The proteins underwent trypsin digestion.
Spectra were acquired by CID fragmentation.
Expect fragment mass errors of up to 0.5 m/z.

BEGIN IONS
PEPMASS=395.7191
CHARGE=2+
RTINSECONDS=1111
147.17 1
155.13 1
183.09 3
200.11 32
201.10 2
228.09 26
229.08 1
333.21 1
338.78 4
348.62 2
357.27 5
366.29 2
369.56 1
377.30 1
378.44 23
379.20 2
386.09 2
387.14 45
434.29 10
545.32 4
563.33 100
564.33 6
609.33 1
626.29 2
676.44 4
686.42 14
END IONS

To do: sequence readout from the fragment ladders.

The precursor's neutral mass is 789.424 Da, given m/z 395.7191 and charge 2+.

y ladder from the C-terminus, baseline water + proton = 19.018:
y1 147.17: +128.15 = K/Q
y 333.21: +186.04 = tentatively W, or A + D, or E + G, or S + V, order unknown
y 434.29: +101.08 = T
y 563.33: +129.04 = E
y 676.44: +113.11 = L/I
From the last y ion to the intact peptide (MH+): 113.99 = N

b series | from N-terminus | start H+ (1.007):
b2 228.09: +227.08 = tentatively A + R, or K/Q + V, or L/I + N, order unknown
b3 357.27: +129.18 = E

Putting the steps together: NLET[186.04 Da](K/Q). This is not a full sequence. Each L may be isoleucine.

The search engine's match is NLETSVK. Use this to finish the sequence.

186.04 Da is SV, whose residues add up to 186.100.
Whole peptide: calculated 789.423 Da, measured 789.424.

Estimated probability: 99%
Peaks accounted for:
y1 +K	147.17
y3 +SV	333.21
y4 +T	434.29
y5 +E	563.33
y6 +L	676.44
y6++	338.78
b2 +NL	228.09
b3 +E	357.27
a2	200.11
precursor-H2O++	387.14
y5 13C	564.33